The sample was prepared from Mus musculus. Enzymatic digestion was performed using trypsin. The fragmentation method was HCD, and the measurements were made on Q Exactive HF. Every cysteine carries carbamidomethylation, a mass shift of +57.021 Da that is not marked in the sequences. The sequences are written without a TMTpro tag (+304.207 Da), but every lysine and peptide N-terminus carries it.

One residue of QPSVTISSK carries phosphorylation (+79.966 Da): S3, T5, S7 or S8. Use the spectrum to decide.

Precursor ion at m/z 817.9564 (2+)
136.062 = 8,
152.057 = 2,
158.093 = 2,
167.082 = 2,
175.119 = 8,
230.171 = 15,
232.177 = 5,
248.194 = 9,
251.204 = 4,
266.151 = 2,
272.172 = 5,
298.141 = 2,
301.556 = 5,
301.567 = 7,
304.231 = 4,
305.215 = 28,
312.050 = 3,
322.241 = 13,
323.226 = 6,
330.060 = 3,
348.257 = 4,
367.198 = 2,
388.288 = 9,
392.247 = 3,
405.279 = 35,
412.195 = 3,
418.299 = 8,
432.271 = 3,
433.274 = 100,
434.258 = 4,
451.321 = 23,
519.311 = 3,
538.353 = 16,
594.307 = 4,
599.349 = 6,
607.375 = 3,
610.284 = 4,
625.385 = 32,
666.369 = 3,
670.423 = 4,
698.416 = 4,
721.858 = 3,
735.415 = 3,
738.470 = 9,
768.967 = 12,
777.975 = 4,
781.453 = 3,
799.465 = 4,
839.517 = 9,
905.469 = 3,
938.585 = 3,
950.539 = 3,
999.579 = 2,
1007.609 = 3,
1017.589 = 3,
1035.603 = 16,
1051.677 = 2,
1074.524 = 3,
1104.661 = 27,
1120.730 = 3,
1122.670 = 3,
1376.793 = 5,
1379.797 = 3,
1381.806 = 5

The modification resides on S3; written in full, QPS[Phospho]VTISSK. Supporting ion data: y5 at 839.517 and y6 at 938.585. Fit: S3, not T5. Ion(s) y3 at 625.385, y4 at 738.470 and y5 at 839.517: match for S3, no match for S7. The modification must be on S3, not on S8, to fit y2 at 538.353, y3 at 625.385 and y5 at 839.517.

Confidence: 99%
Labelled peaks: cleaved tag at 305.215, a1 at 405.279, b1 at 433.274, y1 at 451.321, y2 at 538.353, b3-H3PO4 at 599.349, y3-H2O at 607.375, y3 at 625.385, b4-H3PO4 at 698.416, y4 at 738.470, p-H3PO4++ at 768.967, b5-H3PO4 at 799.465, y5 at 839.517, y6 at 938.585, b7-H3PO4 at 999.579, y7-H3PO4 at 1007.609, y8-H3PO4 at 1104.661